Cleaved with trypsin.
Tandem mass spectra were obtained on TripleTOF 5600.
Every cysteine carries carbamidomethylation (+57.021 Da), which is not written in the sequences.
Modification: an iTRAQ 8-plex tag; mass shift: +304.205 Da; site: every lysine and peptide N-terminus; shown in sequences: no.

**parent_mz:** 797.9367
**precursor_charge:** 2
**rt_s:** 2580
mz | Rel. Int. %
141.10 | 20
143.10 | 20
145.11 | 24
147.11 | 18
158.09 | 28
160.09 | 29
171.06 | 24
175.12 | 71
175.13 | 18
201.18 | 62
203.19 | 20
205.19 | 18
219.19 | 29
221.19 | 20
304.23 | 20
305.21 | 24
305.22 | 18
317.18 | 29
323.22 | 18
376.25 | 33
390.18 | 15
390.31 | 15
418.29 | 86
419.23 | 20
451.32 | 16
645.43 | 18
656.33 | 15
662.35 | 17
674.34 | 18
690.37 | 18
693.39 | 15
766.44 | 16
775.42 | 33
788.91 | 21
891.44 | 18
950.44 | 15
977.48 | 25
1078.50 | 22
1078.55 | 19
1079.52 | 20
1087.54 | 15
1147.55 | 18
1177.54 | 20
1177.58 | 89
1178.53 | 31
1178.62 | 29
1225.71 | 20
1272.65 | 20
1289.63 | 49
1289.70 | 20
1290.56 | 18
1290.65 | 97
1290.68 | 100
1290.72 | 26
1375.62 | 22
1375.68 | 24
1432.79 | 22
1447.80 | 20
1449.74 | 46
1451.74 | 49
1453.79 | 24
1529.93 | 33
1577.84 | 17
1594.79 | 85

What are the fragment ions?
175.12 y1 | 305.21 intact tag | 418.29 b1 | 645.43 b3 | 656.33 y5-18 | 674.34 y5 | 950.44 y7 | 1078.50 y8 | 1177.58 y9 | 1178.62 b7

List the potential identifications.
LVQFEQEIER 0.99

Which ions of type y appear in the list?
y1, y5, y7, y8 and y9.